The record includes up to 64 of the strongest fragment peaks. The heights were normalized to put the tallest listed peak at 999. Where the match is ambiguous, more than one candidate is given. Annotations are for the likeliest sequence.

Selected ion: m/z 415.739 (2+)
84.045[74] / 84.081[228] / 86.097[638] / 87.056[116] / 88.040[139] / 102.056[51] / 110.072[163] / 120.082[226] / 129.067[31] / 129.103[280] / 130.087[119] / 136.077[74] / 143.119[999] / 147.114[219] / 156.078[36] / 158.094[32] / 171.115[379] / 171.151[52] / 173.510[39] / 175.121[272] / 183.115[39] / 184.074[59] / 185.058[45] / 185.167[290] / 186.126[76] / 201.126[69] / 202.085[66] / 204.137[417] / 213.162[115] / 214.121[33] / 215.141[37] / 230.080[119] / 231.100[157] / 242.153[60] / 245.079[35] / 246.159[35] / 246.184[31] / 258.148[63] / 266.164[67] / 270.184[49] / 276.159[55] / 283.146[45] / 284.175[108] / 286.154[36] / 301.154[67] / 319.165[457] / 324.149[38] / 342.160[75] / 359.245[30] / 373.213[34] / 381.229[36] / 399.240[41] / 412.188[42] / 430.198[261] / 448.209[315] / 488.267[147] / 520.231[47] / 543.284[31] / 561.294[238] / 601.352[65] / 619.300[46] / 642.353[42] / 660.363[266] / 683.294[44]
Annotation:
84.045: immonium E-18
84.081: immonium K-17
86.097: immonium L/I
88.040: immonium D
102.056: immonium E
129.103: y1-18
130.087: y1-17
143.119: a2
147.114: y1
171.115: b2
185.167: int(VI-28)
186.126: y2-18
204.137: y2
213.162: int(VI)
245.079: int(ED)
270.184: b3
301.154: y3-18
319.165: y3
430.198: y4-18
448.209: y4
543.284: y5-18
561.294: y5
642.353: y6-18
660.363: y6
Peptide candidates:
#1 AVVIEDGK	0.99
Calculated mass: 829.4545 Da; Bond coverage: 6 of 7; Observed mass: 829.463 Da

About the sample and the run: The sample was obtained from Saccharomyces cerevisiae. Sample conditions: method: nano C18 LC, Orbitrap Fusion DDA, label-free. Digestion protease: trypsin. The data were collected using HCD fragmentation.